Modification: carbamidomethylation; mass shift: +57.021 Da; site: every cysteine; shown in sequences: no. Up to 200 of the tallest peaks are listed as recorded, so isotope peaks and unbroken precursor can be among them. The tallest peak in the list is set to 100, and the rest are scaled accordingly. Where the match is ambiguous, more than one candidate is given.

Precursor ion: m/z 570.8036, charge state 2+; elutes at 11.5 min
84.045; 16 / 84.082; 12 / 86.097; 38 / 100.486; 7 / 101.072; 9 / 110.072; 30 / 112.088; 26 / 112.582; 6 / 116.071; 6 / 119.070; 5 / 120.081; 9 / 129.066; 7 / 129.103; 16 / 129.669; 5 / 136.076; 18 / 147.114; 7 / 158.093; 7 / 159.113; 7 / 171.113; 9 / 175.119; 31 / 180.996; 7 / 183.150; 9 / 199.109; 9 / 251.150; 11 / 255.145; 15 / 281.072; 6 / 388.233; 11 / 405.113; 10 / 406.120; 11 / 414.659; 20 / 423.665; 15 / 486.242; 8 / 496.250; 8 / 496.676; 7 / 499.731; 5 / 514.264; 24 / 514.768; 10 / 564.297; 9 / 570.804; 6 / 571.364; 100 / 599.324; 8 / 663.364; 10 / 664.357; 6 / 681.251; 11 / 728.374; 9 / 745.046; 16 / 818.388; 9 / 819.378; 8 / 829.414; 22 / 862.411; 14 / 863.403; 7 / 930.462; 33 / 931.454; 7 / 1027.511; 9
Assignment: IPTTELSSHR
Reliability: 99%
PTMs: none; Calculated mass: 1139.5935 Da; Precursor error: -0.7 ppm; Explained intensity: 39%; Cleavages seen: 7 of 9; From protein: non-specific serine/threonine protein kinase (BN1205_071990, A0A0F7UVV5)
Peak annotations: 86.10: Imm-L/I, 930.46: y8, 175.12: y1, 110.07: Imm-H, 112.09: Imm-R-NH3, 514.26: y9++, 829.41: b8, 84.05: Imm-E-H2O, 514.77: y9++ isotope, 728.37: y6, 183.15: a2, 1027.51: y9, 486.24: y4, 599.32: y5, 158.09: y1-NH3, 570.80: prec++

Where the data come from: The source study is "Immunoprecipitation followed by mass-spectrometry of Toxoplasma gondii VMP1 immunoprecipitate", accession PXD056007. Taxon: Toxoplasma gondii RH. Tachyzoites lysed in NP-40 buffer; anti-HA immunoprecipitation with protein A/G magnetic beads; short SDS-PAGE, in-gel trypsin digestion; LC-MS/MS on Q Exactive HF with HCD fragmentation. Experimental condition: strain: RH TIR1; material: tachyzoites grown in human foreskin fibroblasts; genotype: VMP1 auxin-inducible degron, HA-tagged; treatment: no auxin (IAA); time: 48 h post-infection; extract: anti-HA immunoprecipitate. Digestion of the proteins employed trypsin. Instrument: Q Exactive HF (fragmentation by HCD).